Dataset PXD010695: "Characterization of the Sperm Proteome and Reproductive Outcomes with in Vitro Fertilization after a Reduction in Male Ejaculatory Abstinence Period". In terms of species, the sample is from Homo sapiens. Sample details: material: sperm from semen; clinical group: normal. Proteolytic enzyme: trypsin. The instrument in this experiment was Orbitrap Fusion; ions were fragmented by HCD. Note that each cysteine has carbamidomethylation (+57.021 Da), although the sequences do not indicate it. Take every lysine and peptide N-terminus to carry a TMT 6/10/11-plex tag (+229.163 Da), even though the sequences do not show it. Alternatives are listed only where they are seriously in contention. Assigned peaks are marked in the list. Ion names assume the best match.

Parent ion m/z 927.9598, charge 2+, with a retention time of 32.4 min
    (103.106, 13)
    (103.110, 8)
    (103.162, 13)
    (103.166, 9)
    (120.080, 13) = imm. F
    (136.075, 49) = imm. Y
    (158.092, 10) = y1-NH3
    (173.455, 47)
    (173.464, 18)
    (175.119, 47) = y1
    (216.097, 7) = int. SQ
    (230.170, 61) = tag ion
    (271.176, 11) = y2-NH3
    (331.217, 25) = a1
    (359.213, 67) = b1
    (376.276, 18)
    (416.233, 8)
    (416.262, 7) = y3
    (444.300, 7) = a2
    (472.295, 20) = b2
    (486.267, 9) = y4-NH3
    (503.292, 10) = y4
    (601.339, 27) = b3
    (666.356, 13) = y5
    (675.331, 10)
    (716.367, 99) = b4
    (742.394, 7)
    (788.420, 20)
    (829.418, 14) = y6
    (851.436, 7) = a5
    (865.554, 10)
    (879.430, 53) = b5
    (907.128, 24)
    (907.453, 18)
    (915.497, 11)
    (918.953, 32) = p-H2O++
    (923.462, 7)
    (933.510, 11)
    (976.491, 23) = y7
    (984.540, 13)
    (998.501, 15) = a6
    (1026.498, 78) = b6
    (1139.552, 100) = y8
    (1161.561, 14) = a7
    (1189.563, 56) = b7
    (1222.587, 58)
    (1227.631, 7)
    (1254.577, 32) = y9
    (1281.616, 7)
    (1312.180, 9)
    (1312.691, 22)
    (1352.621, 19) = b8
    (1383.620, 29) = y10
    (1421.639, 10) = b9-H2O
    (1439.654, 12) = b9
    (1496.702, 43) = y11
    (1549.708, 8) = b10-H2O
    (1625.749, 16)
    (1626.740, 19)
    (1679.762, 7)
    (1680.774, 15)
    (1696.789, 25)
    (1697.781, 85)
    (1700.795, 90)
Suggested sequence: ELEDYFYYSQLR, very high, 99%
Formula: C84[13C]4H124N17[15N]O26
Calculated mass: 1853.9039 Da
Mass error: +0.6 ppm
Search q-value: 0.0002
Protein: Cilia- and flagella-associated protein 251 (CFAP251, Q8TBY9)
Residues: 955-966
Residues the ladder does not order: Q10-L11